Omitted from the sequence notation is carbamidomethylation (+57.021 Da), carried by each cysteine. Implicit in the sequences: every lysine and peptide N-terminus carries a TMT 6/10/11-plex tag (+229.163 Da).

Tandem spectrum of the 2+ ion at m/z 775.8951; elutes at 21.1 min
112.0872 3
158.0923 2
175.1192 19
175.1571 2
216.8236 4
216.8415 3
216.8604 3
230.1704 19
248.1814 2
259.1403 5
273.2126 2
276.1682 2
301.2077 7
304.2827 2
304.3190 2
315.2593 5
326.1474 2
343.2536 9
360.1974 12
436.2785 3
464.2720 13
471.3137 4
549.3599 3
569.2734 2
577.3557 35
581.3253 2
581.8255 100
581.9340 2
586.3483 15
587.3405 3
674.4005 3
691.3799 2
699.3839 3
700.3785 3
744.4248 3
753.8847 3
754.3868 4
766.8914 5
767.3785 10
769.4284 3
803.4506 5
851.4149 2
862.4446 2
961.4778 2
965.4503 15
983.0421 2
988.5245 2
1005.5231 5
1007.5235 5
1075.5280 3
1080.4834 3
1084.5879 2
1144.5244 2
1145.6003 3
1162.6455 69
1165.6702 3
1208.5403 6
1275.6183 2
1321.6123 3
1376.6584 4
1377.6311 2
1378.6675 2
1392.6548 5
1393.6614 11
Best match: LQDNCTNSITR
Estimated probability: 0.99
Modifications: only the fixed ones | Theoretical neutral mass: 1549.7721 Da | Error: +2.3 ppm | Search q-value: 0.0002 | Measured neutral mass: 1549.776 Da
Labelled peaks: 112.09 [imm. R-NH3], 158.09 [y1-NH3], 175.12 [y1], 230.17 [cleaved tag], 259.14 [y2-NH3], 276.17 [y2], 315.26 [a1], 343.25 [b1], 471.31 [b2], 586.35 [b3], 691.38 [y6], 700.38 [b4], 766.89 [parent-H2O 2+], 767.38 [parent-NH3 2+], 851.41 [y7], 961.48 [b6], 965.45 [y8], 1080.48 [y9], 1144.52 [b8-H2O], 1208.54 [y10], 1275.62 [b9], 1376.66 [b10]

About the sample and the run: Derived from Rattus norvegicus. The enzyme used for digestion was trypsin. Recorded with HCD fragmentation (instrument: Q Exactive HF).